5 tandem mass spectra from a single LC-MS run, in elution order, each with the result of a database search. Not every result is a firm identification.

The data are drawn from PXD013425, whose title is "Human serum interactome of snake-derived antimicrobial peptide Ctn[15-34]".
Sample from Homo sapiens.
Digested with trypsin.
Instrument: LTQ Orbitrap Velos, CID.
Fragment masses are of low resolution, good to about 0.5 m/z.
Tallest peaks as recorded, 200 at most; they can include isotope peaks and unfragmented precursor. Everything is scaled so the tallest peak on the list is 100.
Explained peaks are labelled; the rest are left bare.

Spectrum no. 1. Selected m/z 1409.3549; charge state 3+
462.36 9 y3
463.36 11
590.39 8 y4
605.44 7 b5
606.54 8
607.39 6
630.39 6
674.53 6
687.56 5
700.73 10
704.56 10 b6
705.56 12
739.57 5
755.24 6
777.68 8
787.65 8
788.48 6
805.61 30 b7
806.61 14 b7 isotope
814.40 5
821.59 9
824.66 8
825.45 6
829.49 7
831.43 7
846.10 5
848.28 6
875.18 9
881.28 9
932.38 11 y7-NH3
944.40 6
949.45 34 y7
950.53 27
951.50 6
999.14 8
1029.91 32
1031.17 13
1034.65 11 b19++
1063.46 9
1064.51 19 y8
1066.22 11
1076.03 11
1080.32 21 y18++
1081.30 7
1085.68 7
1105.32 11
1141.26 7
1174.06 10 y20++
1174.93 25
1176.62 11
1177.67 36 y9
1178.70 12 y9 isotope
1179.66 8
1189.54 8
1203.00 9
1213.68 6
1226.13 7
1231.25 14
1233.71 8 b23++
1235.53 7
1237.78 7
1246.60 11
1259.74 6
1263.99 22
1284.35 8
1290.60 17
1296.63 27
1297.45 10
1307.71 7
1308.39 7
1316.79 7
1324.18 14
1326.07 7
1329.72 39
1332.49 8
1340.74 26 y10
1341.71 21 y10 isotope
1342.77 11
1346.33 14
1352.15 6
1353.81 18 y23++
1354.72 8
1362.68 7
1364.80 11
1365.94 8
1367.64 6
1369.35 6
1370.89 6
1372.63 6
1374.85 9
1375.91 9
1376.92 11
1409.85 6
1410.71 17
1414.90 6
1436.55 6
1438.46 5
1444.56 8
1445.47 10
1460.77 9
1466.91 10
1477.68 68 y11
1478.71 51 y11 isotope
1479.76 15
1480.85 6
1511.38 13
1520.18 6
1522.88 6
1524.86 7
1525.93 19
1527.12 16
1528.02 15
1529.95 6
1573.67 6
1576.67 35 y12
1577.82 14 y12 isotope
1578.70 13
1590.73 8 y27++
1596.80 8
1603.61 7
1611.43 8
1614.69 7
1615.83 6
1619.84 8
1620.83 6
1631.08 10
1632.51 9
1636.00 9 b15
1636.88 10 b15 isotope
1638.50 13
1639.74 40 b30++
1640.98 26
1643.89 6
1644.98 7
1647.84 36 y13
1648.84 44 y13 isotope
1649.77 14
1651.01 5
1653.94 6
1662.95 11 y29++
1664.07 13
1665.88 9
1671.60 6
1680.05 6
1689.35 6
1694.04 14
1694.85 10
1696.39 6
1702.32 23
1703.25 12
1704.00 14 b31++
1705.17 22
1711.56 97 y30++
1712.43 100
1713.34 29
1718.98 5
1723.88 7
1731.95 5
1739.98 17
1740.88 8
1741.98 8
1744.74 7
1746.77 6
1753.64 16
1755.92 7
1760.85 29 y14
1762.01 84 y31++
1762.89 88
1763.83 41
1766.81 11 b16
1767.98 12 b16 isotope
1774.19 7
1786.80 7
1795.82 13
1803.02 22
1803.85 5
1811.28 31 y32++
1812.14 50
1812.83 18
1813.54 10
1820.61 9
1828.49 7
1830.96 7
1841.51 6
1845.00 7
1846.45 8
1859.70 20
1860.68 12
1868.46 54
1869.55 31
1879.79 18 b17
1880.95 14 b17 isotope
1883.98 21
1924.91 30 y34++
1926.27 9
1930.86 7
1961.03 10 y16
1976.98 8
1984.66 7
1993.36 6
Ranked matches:
1. LKHLIVTPSGC[Carbamidomethyl]GEQN[Deamidated]MIGMTPTVIAVHYLDETEQWEK - 40%
2. LKHLIVTPSGC[Carbamidomethyl]GEQ[Deamidated]NMIGMTPTVIAVHYLDETEQWEK - 10%
Neutral mass: 4225.043 Da

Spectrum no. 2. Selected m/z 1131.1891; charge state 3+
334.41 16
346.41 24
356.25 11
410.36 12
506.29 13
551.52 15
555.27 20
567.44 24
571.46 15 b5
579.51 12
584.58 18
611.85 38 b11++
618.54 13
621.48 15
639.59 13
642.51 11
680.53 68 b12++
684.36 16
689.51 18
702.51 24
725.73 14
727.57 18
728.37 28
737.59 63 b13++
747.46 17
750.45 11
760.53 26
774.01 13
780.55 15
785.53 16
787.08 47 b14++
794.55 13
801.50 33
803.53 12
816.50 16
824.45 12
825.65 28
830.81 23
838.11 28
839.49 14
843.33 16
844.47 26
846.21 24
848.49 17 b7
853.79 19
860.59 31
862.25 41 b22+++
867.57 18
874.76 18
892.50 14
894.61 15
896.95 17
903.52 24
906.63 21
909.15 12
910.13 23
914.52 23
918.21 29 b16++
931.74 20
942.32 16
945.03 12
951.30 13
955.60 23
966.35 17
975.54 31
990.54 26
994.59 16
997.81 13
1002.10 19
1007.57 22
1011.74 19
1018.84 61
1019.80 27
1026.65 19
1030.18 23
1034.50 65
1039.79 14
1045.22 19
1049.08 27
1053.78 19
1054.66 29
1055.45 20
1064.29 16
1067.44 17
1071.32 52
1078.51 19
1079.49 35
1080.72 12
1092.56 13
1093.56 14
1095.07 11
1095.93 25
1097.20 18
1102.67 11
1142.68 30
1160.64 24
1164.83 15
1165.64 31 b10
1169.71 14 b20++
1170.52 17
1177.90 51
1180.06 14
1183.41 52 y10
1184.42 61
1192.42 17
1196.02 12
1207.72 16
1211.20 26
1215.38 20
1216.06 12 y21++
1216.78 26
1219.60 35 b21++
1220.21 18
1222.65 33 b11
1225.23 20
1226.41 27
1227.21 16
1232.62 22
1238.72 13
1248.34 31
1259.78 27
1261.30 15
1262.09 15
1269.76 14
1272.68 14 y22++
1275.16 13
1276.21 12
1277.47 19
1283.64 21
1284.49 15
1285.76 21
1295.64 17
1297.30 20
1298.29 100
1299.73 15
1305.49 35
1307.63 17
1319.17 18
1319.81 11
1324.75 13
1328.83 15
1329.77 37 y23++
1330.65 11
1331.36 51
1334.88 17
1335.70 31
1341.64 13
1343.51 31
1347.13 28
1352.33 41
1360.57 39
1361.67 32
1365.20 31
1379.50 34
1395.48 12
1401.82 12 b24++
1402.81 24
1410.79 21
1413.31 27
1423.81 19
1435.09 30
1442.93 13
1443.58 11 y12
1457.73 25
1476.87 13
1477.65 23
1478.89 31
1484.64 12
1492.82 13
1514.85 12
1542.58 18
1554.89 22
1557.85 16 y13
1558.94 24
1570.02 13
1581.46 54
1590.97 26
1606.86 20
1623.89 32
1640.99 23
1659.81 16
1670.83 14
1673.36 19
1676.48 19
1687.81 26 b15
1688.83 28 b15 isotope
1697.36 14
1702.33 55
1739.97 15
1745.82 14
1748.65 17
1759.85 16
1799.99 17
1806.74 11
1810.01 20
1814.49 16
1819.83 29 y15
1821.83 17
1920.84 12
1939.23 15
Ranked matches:
1. GRFPLYNLGFGHNVDFNFLEVM[Oxidation]SMENN[Deamidated]GR - 35%
2. GRFPLYNLGFGHNVDFN[Deamidated]FLEVM[Oxidation]SMENNGR - 30%
3. GRFPLYNLGFGHNVDFNFLEVM[Oxidation]SMEN[Deamidated]NGR - 20%
4. GRFPLYNLGFGHNVDFNFLEVMSM[Oxidation]EN[Deamidated]NGR - 5%
Neutral mass: 3390.545 Da

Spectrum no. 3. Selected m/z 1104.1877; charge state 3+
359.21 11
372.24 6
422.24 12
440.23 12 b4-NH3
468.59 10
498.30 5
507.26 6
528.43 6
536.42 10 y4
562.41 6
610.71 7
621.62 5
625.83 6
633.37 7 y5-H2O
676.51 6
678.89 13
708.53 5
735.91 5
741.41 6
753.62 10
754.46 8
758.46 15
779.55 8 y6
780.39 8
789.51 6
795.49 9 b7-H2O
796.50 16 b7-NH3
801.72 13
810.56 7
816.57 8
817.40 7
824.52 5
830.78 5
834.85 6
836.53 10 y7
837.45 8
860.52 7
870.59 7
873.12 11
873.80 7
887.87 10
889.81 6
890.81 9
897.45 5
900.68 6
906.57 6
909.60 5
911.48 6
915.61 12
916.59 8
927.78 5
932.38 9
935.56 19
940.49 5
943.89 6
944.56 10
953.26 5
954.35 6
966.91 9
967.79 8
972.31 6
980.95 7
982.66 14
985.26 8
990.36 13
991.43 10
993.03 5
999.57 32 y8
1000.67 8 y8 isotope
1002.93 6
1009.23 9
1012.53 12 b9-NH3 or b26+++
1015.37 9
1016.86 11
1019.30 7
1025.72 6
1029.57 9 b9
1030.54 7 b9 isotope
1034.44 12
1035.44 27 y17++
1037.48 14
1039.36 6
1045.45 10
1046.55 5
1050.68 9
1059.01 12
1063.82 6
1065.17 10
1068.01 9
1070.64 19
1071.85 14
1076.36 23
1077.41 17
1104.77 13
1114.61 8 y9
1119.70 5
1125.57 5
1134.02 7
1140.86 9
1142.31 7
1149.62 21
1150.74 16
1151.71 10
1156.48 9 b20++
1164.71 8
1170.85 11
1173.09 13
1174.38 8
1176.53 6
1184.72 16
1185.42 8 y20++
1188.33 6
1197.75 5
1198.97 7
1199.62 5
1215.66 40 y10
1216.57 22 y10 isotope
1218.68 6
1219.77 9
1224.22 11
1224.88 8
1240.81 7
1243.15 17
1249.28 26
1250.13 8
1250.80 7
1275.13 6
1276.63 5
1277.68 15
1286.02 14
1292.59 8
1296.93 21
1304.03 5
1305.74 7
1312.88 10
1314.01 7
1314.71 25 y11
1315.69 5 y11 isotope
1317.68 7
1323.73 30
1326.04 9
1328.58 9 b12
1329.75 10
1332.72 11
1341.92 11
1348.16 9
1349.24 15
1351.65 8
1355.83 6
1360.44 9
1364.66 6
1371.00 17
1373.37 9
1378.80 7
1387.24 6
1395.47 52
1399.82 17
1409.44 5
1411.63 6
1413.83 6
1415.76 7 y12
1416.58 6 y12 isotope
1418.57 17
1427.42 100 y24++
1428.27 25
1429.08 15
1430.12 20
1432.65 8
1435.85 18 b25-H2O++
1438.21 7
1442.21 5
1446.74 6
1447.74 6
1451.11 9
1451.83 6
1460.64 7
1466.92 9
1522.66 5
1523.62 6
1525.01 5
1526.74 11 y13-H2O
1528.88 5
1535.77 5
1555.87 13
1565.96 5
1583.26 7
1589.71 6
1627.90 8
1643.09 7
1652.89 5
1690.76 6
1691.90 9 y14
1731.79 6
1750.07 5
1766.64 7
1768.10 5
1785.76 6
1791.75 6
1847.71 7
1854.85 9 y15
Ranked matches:
1. QAKEPC[Carbamidomethyl]VESLVSQYFQ[Deamidated]TVTDYGKDLM[Oxidation]EK - 55%
2. Q[Deamidated]AKEPC[Carbamidomethyl]VESLVSQYFQTVTDYGKDLM[Oxidation]EK - 15%
3. QAKEPC[Carbamidomethyl]VESLVSQYFQTVTDYGKDLM[Oxidation]EK as its M+1 isotope - 10%
4. QAKEPC[Carbamidomethyl]VESLVSQ[Deamidated]YFQTVTDYGKDLM[Oxidation]EK - 10%
Neutral mass: 3309.541 Da

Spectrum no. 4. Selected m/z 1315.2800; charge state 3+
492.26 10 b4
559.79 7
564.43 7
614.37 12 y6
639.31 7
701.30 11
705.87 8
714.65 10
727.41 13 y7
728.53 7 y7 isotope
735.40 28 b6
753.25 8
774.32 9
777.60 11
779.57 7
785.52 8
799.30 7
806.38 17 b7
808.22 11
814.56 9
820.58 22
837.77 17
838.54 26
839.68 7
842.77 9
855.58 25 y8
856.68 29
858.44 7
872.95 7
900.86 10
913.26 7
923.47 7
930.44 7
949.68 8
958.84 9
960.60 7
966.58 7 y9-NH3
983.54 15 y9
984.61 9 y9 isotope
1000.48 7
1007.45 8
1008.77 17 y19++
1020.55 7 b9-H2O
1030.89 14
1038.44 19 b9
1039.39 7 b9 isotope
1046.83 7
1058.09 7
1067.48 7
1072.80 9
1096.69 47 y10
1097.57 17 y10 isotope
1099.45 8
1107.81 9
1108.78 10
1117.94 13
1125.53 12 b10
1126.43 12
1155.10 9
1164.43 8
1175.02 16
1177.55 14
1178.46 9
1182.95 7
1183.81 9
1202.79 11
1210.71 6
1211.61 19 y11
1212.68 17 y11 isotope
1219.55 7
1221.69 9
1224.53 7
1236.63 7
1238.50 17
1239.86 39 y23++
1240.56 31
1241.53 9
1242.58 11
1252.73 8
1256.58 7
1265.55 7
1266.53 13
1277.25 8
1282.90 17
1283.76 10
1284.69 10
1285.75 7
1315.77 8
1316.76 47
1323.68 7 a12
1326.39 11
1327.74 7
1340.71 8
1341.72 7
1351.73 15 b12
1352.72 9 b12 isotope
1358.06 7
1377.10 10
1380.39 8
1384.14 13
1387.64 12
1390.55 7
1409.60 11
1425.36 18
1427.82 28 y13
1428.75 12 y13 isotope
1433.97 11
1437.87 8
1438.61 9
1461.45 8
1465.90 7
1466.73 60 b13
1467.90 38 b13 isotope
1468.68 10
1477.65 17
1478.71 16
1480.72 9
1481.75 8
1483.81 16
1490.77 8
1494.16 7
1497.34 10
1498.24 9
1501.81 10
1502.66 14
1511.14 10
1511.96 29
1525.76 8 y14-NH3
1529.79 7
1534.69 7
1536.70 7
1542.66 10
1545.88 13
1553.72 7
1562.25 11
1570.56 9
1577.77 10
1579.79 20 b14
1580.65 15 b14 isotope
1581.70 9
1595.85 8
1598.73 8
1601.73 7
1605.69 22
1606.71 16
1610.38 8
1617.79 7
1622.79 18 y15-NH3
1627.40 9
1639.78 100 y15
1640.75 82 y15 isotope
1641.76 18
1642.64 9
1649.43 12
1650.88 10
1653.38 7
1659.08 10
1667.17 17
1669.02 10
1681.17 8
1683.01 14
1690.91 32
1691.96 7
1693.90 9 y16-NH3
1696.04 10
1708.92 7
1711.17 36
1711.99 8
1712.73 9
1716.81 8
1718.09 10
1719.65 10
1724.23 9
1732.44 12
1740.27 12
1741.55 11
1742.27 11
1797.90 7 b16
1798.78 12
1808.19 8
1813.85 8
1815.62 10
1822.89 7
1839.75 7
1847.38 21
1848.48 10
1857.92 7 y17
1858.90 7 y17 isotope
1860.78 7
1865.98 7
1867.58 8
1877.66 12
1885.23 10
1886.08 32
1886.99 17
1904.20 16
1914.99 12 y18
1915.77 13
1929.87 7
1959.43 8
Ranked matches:
1. YRGDQDATMSILDISMMTGFAPDTDDLKQLAN[Ammonia-loss]GVDR - 65%
Neutral mass: 3942.818 Da

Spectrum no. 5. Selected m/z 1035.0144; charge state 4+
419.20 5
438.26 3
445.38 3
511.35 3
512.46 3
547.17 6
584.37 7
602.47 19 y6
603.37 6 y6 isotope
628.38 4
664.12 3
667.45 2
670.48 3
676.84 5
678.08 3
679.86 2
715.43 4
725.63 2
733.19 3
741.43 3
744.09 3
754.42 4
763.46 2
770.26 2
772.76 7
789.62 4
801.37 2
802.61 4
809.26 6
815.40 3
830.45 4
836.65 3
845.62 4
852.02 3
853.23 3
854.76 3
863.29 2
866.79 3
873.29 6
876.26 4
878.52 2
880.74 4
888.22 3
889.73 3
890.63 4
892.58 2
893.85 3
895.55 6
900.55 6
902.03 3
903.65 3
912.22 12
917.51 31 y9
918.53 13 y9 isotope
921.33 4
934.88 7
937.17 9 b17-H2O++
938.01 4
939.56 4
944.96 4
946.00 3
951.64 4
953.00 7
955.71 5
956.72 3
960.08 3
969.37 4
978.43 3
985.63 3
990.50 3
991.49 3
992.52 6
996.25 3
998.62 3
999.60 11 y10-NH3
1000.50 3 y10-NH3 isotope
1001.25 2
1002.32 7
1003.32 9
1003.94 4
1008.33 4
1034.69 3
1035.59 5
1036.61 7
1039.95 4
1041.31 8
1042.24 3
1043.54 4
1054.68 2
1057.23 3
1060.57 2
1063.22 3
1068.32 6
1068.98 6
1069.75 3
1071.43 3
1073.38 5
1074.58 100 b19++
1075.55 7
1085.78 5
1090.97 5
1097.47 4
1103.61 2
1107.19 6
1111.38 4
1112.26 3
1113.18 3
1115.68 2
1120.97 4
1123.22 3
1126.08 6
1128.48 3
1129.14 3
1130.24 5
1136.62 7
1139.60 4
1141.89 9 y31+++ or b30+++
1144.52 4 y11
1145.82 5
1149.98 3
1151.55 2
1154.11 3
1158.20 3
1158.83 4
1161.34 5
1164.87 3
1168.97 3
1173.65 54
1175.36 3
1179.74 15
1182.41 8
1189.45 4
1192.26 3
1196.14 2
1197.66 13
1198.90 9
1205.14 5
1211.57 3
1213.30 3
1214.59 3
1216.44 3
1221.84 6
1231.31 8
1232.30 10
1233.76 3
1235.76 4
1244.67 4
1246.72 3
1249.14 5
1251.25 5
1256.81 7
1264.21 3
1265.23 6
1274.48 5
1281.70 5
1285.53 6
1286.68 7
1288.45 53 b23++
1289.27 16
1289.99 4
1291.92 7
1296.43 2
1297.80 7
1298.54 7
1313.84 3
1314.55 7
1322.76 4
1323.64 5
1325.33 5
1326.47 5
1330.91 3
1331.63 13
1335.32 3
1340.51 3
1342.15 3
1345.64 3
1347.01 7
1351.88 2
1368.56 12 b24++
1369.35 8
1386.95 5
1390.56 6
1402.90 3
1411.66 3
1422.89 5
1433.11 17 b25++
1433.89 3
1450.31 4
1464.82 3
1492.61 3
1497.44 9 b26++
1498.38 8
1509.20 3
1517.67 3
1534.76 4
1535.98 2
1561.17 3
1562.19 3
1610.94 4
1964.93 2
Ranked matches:
1. NNNEKDM[Oxidation]ALTAFVLISLQEAKDIC[Carbamidomethyl]EEQVN[Deamidated]SLPGSITK - 85%
Chemical formula: C176H290N46O64S2 | Neutral mass: 4136.028 Da | Residues whose order the peaks leave open: N1-E19, A20-I23, Q27-V28, N29-L31, P32-K37